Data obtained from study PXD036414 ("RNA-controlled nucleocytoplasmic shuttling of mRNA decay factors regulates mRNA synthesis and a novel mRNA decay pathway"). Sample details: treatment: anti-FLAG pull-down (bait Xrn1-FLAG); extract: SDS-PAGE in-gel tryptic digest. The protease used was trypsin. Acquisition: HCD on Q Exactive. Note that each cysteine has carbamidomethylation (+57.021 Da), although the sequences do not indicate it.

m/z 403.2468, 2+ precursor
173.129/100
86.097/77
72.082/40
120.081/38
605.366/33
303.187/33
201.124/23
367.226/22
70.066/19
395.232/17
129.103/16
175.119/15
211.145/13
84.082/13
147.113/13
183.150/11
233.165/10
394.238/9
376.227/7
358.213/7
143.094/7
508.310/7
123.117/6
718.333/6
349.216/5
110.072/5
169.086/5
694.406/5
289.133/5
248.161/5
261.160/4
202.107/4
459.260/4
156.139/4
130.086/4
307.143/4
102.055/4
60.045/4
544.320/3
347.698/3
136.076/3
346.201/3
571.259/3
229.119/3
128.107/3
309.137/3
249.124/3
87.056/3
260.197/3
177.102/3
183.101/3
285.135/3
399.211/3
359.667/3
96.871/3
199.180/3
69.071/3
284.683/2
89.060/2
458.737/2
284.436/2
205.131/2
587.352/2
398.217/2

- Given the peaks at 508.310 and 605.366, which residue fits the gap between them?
  It works out to 97.056, which fits proline (P) (residue mass 97.053).

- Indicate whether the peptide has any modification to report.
  No, there is none to report.

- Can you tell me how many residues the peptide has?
  Its length is 7 residues.

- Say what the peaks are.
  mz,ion
173.13,a2
86.10,imm L/I
120.08,imm F
605.37,y5
303.19,y5^2
201.12,b2
70.07,imm P
395.23,y3
129.10,y1-H2O
211.15,internal-IP
84.08,imm K-NH3
147.11,y1
183.15,internal-IP-CO
233.17,internal-LF-CO
394.24,prec-H2O^2
358.21,internal-PLF
508.31,y4
248.16,y2
261.16,internal-LF
459.26,internal-PLFT
130.09,y1-NH3
60.05,a1
249.12,internal-FT
587.35,y5-H2O

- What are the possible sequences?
  SIPLFTK
Estimated probability: 99%

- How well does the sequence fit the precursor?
  m/z (calc) = 403.2445; error = +5.6 ppm.

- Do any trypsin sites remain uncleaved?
  No.